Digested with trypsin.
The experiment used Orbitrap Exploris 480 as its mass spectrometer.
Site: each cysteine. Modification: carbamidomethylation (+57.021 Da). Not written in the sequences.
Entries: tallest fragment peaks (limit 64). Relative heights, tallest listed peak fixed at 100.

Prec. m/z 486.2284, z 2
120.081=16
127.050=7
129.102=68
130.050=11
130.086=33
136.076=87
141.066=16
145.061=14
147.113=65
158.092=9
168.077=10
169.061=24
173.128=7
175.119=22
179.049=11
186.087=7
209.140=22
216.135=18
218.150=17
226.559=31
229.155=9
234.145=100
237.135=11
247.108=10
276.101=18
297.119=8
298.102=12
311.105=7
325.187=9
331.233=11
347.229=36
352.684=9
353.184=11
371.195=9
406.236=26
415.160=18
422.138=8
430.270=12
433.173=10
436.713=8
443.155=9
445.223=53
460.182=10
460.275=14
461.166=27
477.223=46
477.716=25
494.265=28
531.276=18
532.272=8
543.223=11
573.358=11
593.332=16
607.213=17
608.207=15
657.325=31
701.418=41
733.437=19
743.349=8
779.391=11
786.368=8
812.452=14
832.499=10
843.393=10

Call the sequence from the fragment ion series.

Charge 2+ and m/z 486.2284 put the neutral mass of the precursor at 970.442 Da.

Series: y; read from: C-terminus; start: water plus a proton (19.018):
y1 147.113: +128.095 = K
y2 234.145: +87.032 = S
y3 347.229: +113.084 = L/I
y4 494.265: +147.036 = M(+15.99)
y5 657.325: +163.060 = Y
y6 786.368: +129.043 = E
y7 843.393: +57.025 = G
The gap from the last y ion to the whole peptide (MH+) is 128.06, which corresponds to Q

The peptide QGEYM(+15.99)ISK is the match, with a theoretical mass of 970.443 Da. Telling L from I takes more than these masses.

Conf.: very high, 99%
Peak labels: 129.102 y1-H2O+, 130.086 y1-NH3+, 136.076 imm. Y, 147.113 y1+, 158.092 a2+, 168.077 b2-H2O+, 169.061 b2-NH3+, 186.087 b2+, 216.135 y2-H2O+, 234.145 y2+, 297.119 b3-H2O+, 298.102 b3-NH3+, 311.105 internal YM(+15.99), 347.229 y3+, 460.182 b4-H2O+, 461.166 b4-NH3+, 477.223 precursor-H2O++, 477.716 precursor-NH3++, 494.265 y4+, 593.332 y5-CH4SO+, 607.213 b5-H2O+, 608.207 b5-NH3+, 657.325 y5+, 779.391 y7-CH4SO+, 786.368 y6+, 843.393 y7+